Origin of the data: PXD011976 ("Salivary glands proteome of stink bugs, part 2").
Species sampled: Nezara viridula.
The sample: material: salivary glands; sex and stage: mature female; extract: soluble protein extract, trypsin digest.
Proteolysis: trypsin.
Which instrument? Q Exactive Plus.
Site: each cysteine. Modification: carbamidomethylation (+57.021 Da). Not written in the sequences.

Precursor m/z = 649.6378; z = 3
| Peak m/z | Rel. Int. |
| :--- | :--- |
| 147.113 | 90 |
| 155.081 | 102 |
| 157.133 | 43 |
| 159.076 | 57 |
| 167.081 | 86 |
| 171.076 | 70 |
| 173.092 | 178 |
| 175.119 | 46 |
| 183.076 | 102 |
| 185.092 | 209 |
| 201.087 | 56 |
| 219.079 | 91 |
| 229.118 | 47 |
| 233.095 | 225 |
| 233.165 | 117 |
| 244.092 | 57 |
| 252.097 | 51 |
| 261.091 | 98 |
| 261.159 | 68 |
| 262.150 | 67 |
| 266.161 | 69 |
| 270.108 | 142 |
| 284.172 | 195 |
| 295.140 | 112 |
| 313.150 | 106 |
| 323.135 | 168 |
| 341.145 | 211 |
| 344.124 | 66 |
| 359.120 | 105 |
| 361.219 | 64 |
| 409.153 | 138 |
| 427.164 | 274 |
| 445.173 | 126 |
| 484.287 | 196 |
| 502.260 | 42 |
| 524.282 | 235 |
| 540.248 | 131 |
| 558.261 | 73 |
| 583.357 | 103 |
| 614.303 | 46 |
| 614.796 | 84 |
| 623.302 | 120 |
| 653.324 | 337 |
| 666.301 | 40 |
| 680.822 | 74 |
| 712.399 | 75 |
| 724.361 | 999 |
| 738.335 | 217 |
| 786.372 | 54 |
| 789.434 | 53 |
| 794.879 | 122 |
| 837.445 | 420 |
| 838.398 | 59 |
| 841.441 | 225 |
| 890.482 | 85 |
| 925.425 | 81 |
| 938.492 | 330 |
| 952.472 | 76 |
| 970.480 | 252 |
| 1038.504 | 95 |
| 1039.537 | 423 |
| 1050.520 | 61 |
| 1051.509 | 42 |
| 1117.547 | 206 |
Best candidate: EASALDDQFEEEVSIHK
ID confidence: confident, 99%
Not ruled out: n/a
Modified residues: none | Calculated mass: 1945.8905 Da | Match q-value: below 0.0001 | From protein: Cytosol aminopeptidase domain-containing protein (NEZAVI_LOCUS5219, A0A9P0H0V7) | Residues: 44-60 | Stretches of unproven order: E1-A2, S3-A4, D7-Q8, S14-I15
Peak identities:
147.11 → y1
284.17 → y2
484.29 → y4
583.36 → y5
712.40 → y6
841.44 → y7
970.48 → y8
1117.55 → y9
680.82 → y11++
738.34 → y12++
794.88 → y13++
201.09 → b2
266.16 → y2-H2O
952.47 → y8-H2O
614.30 → y10-H2O++
614.80 → y10-NH3++
183.08 → b2-H2O
270.11 → b3-H2O
341.15 → b4-H2O
173.09 → a2
359.12 → DDQ internal